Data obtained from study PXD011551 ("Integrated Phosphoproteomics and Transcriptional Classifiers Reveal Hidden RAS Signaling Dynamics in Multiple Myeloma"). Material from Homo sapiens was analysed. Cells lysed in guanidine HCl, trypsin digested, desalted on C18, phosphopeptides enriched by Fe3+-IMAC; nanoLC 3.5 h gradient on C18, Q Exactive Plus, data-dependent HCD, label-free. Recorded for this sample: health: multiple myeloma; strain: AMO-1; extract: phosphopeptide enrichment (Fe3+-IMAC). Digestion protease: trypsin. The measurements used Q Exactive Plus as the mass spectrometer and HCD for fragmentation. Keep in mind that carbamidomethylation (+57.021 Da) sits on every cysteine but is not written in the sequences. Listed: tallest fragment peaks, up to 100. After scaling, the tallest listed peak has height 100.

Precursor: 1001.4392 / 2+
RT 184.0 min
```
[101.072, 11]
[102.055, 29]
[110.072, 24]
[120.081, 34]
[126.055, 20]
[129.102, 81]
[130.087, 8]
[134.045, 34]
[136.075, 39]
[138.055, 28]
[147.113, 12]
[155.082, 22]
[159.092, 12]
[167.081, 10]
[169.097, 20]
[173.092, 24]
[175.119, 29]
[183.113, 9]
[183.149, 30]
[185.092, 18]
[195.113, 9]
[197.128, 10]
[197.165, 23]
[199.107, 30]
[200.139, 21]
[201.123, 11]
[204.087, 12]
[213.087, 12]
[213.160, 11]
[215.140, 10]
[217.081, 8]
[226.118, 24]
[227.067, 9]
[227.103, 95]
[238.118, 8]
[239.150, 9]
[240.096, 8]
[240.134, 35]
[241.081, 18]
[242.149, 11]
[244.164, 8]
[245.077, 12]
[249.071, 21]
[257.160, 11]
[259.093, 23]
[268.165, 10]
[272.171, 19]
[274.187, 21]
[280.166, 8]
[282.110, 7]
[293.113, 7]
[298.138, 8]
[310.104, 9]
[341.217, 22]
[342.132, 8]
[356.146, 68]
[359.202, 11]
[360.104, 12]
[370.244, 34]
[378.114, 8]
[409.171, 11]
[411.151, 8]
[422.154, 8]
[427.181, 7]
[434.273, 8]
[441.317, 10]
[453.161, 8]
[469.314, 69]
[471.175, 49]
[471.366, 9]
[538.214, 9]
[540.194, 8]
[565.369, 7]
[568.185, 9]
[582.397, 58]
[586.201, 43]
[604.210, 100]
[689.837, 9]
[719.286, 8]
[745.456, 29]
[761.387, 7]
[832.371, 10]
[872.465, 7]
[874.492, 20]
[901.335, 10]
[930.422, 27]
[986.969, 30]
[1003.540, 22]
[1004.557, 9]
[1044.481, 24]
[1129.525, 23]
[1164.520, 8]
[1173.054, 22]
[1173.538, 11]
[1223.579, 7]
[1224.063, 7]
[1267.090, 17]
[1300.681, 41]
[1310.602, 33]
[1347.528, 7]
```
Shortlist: {"KQLVIYEEIS[Phospho]DPEEDD": "99%"}
PTMs: phosphorylation on S10
Elemental formula: C83H129N18O37P
Calculated monoisotopic mass: 2000.8504 Da
Share of listed intensity explained: 39%
Bonds covered: 10 of 15
Order not shown by the fragments: K1-Q2, I9-D11, P12-E13
Fragment assignments: 134.045 = y1, 249.071 = y2, 378.114 = y3, 604.210 = y5, 257.160 = b2, 370.244 = b3, 469.314 = b4, 582.397 = b5, 745.456 = b6, 1003.540 = b8, 360.104 = y3-H2O, 586.201 = y5-H2O, 901.335 = y8-H3PO4, 239.150 = b2-H2O, 240.134 = b2-NH3, 565.369 = b5-NH3, 1300.681 = b11-H3PO4, 441.317 = a4, 341.217 = int. QLV, 342.132 = int. DPE, 356.146 = int. PEE, 422.154 = int. YEE, 471.175 = int. DPEE, 101.072 = immonium Q, 102.055 = immonium E, 136.075 = immonium Y